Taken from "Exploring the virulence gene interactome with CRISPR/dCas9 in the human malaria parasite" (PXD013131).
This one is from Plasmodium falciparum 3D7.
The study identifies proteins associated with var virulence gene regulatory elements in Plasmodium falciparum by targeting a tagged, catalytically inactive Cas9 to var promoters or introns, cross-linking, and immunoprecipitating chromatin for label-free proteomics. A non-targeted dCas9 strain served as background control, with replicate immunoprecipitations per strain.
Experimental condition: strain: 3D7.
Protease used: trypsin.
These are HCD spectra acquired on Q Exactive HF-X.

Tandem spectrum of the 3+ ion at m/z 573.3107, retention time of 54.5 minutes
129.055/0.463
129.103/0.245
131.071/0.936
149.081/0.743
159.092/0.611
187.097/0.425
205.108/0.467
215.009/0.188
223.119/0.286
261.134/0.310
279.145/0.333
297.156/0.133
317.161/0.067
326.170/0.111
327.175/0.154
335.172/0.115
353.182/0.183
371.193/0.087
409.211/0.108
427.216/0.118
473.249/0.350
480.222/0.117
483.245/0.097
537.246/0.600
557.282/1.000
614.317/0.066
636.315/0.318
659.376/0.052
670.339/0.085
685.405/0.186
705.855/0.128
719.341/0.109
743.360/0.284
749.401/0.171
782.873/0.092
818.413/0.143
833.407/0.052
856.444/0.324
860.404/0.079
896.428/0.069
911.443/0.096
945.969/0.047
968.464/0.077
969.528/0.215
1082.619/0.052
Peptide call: KEEINEIILVGGM[+15.9949]TR
Confidence in the match: high, 99%
Mods: oxidation on M13
Elemental formula: C73H128N20O25S
Calculated mass: 1716.9080 Da
Cleavages seen: 7 of 14
From protein: Heat shock protein 70 (PF3D7_1134000, Q8II24)
Species: Plasmodium falciparum
Order not fixed by the main ion series: K1-N5, G12-R15
Peak annotations:
mz,ion
473.249,y5-CH4SO
480.222,y4
483.245,b4-NH3
537.246,y5
614.317,b5
636.315,y6
685.405,y7-CH4SO
743.360,b6
749.401,y7
856.444,b7
969.528,b8
1082.619,b9